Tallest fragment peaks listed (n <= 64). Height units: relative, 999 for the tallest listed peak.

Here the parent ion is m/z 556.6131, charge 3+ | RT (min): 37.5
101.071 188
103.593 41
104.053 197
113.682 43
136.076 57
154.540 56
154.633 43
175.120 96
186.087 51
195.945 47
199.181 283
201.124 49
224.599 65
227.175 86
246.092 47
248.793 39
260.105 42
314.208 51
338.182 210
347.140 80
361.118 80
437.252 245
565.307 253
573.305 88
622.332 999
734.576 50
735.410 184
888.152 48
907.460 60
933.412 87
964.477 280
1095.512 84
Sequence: IISMQMGGDLGQVYR (0.99)
Formula: C71H118N20O22S2; Share of listed intensity explained: 88%; Bond coverage: 11 of 14; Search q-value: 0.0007; Precursor neutral mass: 1666.817 Da; Order taken from the database: M4-Q5, G8-D9
Annotation:
101.071 188 Q immonium
103.593 41 unassigned
104.053 197 M immonium
113.682 43 unassigned
136.076 57 Y immonium
154.540 56 unassigned
154.633 43 unassigned
175.120 96 y(1)
186.087 51 int. GQ
195.945 47 unassigned
199.181 283 a(2)
201.124 49 int. IS
224.599 65 unassigned
227.175 86 b(2)
246.092 47 int. MGG
248.793 39 unassigned
260.105 42 int. MQ
314.208 51 b(3)
338.182 210 y(2)
347.140 80 unassigned
361.118 80 int. MGGD
437.252 245 y(3)
565.307 253 y(4)
573.305 88 b(5)
622.332 999 y(5)
734.576 50 unassigned
735.410 184 y(6)
888.152 48 unassigned
907.460 60 y(8)
933.412 87 b(9)
964.477 280 y(9)
1095.512 84 y(10)

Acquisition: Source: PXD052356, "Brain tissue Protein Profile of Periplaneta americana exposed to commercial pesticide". The sample material stems from Periplaneta americana. Conditions of this sample: material: brain tissue; treatment: commercial pesticide (Laxman Rekha). The digesting enzyme was trypsin. The peptide ions were fragmented by HCD; the mass spectrometer was Q Exactive.